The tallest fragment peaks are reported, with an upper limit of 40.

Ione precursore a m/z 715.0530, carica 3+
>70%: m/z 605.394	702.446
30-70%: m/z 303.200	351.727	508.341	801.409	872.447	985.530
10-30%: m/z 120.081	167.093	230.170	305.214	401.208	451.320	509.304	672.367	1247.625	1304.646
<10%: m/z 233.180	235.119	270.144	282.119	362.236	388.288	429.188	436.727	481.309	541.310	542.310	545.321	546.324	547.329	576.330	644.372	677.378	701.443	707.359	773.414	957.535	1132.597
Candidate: (tmtpro)-GFYEALFDGHPPGK(tmtpro), 0.99
Molecular formula: C89[13C]14H149N19[15N]4O26 | Precursor mass error: -1.1 ppm | Explained intensity: 83% | Precursor neutral mass: 2142.137 Da | Stretches of unproven order: none
Assigned peaks: 120.081 -> Imm-F, 235.119 -> internal HP, 303.200 -> y3^2+, 305.214 -> intact tag, 351.727 -> y4^2+, 362.236 -> b1, 451.320 -> y1, 481.309 -> a2, 508.341 -> y2, 509.304 -> b2, 605.394 -> y3, 644.372 -> a3, 672.367 -> b3, 702.446 -> y4, 773.414 -> a4, 801.409 -> b4, 872.447 -> b5, 957.535 -> a6, 985.530 -> b6, 1132.597 -> b7, 1247.625 -> b8, 1304.646 -> b9

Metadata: Species of origin: Rattus norvegicus. Recorded for this sample: material: whole brain. Protein digestion was performed with trypsin. Spectra from Orbitrap Fusion, fragmentation method HCD.